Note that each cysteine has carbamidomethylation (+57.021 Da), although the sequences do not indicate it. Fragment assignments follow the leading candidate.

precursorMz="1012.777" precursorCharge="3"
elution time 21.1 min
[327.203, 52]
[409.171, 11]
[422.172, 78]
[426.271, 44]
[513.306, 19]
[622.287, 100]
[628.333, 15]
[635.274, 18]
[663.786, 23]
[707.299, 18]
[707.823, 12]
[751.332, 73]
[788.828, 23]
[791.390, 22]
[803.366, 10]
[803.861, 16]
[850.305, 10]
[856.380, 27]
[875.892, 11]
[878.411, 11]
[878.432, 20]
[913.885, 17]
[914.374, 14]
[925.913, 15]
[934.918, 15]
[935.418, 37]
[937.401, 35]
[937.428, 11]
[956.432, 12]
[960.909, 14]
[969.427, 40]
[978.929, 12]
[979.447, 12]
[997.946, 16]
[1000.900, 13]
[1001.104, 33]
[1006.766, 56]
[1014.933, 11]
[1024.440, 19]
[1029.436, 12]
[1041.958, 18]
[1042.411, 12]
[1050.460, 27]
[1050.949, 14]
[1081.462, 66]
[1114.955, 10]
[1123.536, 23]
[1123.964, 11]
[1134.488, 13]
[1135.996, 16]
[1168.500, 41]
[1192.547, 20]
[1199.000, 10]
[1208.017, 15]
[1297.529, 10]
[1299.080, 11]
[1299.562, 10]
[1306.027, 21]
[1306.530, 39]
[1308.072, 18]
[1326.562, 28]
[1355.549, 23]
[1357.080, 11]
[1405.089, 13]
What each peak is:
422.17 → y3
622.29 → y5
751.33 → y6
937.40 → y7
1024.44 → y8
1081.46 → y9
1168.50 → y10
635.27 → y11^2
1326.56 → y12
663.79 → y12^2
707.30 → y13^2
788.83 → y14^2
913.89 → y16^2
1000.90 → y18^2
1029.44 → y19^2
1306.03 → y24^2
1355.55 → y25^2
1405.09 → y26^2
327.20 → b3
426.27 → b4
513.31 → b5
628.33 → b6
791.39 → b7
878.43 → b8
1123.54 → b11
1114.96 → y21-NH3^2
1297.53 → y24-NH3^2
1192.55 → b12-H2O
1006.77 → precursor-H2O^3
409.17 → internal-YSTG
1306.53 → y24^2 iso1
Rank 1: NLVVSDYSTGSSYSYSGTSGSWESIDCK
Estimated confidence: confident
Mods: only the fixed ones
Molecular formula: C129H190N32O51S
Matched intensity: 65%
Bond coverage: 22 of 27
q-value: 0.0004
Neutral mass: 3035.309 Da
Residues the ladder does not order: N1-L2, Y13-S14, S24-I25, D26-K28

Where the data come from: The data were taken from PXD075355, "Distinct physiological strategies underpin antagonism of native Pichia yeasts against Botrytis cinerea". Species in the dataset: Pichia kudriavzevii and Pichia kluyveri. Conditions of this sample: material: cells from culture; treatment: mono-culture. The enzyme used for digestion was trypsin. Recorded on timsTOF Pro.